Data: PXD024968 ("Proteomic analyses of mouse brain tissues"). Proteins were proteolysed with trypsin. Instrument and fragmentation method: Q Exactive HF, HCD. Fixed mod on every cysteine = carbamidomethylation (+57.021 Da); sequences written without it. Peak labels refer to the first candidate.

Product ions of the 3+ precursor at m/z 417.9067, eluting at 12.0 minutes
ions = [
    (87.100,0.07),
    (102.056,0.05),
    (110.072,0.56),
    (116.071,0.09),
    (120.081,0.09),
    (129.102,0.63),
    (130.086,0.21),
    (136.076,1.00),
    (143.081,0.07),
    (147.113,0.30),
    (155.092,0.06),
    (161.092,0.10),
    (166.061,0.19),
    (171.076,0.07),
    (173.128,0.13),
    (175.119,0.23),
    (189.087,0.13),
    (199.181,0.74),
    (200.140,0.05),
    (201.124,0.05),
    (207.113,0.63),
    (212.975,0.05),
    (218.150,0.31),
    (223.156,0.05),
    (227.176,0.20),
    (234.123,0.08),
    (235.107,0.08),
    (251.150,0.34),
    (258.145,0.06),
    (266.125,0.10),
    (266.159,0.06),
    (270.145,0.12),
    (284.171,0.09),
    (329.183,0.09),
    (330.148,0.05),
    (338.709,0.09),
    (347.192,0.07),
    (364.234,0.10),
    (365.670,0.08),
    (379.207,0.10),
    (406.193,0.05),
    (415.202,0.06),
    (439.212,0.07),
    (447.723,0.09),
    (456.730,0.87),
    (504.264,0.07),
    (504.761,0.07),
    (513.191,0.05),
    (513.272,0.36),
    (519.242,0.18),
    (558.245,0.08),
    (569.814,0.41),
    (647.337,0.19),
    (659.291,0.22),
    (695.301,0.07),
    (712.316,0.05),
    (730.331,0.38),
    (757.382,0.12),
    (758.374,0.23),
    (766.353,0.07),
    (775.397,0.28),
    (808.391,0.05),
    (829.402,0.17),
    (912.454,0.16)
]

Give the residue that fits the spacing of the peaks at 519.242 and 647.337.
They sit 128.095 apart, and that matches lysine (K) (residue mass 128.095).

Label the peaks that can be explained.
147.113 = y1 +K | 218.150 = y2 +A | 347.192 = y3 +E | 519.242 = y5 +GD | 647.337 = y6 +K | 775.397 = y7 +Q | 912.454 = y8 +H | 456.730 = y8++ | 513.272 = y9++ +I | 569.814 = y10++ +L | 227.176 = b2 +IL | 129.102 = y1-H2O | 130.086 = y1-NH3 | 200.140 = y2-H2O | 201.124 = y2-NH3 | 329.183 = y3-H2O | 757.382 = y7-H2O | 758.374 = y7-NH3 | 447.723 = y8-H2O++ | 504.264 = y9-H2O++ | 504.761 = y9-NH3++ | 199.181 = a2 | 223.156 = int IH-CO | 251.150 = int IH | 266.125 = int HQ | 364.234 = int LIH | 379.207 = int IHQ | 102.056 = imm. E | 110.072 = imm. H

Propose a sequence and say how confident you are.
ILIHQKGDEAK
Assignment confidence: 99%
Further peaks fit a co-eluting peptide: AYSTVATNCHK/3 at m/z 417.86, with 235.107 = b2 | 284.171 = y2 | 558.245 = y4 | 659.291 = y5 | 730.331 = y6 | 829.402 = y7